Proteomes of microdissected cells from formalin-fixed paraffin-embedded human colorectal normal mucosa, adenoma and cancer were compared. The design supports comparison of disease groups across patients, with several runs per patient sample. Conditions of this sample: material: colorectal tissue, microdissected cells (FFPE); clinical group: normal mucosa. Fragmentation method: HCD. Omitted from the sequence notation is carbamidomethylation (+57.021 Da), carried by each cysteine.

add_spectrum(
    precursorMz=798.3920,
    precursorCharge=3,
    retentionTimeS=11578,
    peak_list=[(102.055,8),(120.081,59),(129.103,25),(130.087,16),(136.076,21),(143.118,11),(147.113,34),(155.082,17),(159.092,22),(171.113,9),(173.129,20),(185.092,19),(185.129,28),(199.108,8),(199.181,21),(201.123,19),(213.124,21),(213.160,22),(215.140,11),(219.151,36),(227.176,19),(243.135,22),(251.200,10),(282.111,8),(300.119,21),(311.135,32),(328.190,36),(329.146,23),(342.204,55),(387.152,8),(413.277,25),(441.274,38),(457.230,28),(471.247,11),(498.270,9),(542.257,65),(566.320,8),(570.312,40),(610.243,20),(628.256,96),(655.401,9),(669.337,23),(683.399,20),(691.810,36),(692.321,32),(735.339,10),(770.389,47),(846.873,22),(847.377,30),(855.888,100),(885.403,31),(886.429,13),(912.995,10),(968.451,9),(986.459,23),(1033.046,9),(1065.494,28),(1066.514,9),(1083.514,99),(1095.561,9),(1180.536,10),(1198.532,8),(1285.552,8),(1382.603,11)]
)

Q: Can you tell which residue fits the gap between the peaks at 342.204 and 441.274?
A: Difference 99.070, in line with valine (V) (residue mass 99.068).

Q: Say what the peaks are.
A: 147.113 = y1 +K | 498.270 = y4 +FGF | 669.337 = y6 +GN | 770.389 = y7 +T | 885.403 = y8 +D | 986.459 = y9 +T | 1083.514 = y10 +P | 542.257 = y10(2+) | 1198.532 = y11 +D | 1285.552 = y12 +S | 1382.603 = y13 +P | 691.810 = y13(2+) | 735.339 = y14(2+) +S | 855.888 = y17(2+) +PGS | 227.176 = b2 +LL | 342.204 = b3 +D | 441.274 = b4 +V | 683.399 = b6 +LE | 129.103 = y1-H2O | 130.087 = y1-NH3 | 968.451 = y9-H2O | 1065.494 = y10-H2O | 1180.536 = y11-H2O | 846.873 = y17-H2O(2+) | 847.377 = y17-NH3(2+) | 199.181 = a2 | 413.277 = a4 | 655.401 = a6 | 155.082 = int. PG | 171.113 = int. PT-CO | 185.092 = int. SP | 199.108 = int. PT | 213.160 = int. VL | 215.140 = int. LE-CO | 243.135 = int. LE | 282.111 = int. PSD-H2O | 300.119 = int. PSD | 328.190 = int. LDV | 329.146 = int. PGSS | 387.152 = int. SPSD | 457.230 = int. DVLE | 102.055 = immonium E | 120.081 = immonium F

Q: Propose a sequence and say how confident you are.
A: LLDVLEPGSSPSDPTDTGNFGFK (0.99)

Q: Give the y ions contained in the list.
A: y1, y4, y6, y7, y8, y9, y10, y11, y12, y13, y14 and y17.